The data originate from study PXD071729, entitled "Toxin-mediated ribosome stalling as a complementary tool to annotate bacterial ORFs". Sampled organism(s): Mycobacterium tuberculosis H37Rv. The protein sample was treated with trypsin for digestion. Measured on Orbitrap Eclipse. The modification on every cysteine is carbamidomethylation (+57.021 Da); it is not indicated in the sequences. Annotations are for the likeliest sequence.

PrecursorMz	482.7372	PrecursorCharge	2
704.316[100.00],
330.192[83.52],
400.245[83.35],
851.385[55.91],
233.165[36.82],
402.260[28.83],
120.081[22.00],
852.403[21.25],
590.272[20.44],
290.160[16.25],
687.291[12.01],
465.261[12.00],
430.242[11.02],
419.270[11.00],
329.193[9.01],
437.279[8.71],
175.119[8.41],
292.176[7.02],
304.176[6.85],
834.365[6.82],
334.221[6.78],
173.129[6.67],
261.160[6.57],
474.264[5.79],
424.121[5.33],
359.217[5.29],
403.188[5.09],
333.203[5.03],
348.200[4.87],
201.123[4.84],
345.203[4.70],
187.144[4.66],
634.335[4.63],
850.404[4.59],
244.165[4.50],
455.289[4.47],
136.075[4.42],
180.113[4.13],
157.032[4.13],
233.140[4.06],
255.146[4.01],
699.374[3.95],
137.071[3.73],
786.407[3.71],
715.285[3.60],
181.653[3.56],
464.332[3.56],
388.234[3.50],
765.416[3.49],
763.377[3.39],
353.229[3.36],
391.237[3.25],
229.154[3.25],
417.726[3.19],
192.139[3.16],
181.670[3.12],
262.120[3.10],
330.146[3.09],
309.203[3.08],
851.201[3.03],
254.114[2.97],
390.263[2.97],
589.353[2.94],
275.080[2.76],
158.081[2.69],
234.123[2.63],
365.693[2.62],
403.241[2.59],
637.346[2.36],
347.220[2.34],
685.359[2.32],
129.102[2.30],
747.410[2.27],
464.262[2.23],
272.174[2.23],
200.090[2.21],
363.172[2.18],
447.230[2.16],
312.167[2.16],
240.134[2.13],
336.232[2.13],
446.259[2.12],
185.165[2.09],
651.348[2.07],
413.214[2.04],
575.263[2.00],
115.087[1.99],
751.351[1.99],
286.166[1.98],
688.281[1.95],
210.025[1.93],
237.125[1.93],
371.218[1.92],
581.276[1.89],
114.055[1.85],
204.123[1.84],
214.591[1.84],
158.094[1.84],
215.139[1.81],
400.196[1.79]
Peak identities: {"y(6)": 704.316, "y(7)": 851.385, "a(2)": 233.165, "immonium F": 120.081, "y(5)": 590.272, "y(6)-NH3": 687.291, "y(4)": 430.242, "y(3)": 329.193, "y(1)": 175.119, "y(7)-NH3": 834.365, "b(2)": 261.160, "y(2)-NH3": 255.146, "y(2)": 272.174, "y(3)-NH3": 312.167, "y(4)-NH3": 413.214, "y(1)-NH3": 158.094}
Potential peptides:
1) IFNCTGPR (99%)
Molecular formula: C41H65N13O12S
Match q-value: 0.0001
Protein match: Possible GDP-mannose 4,6-dehydratase Gca (GDP-D-mannose dehydratase) (gca, O53634)
Residues: 169-176
Taxon: Mycobacterium tuberculosis
Observed mass: 963.460 Da
Order taken from the database: none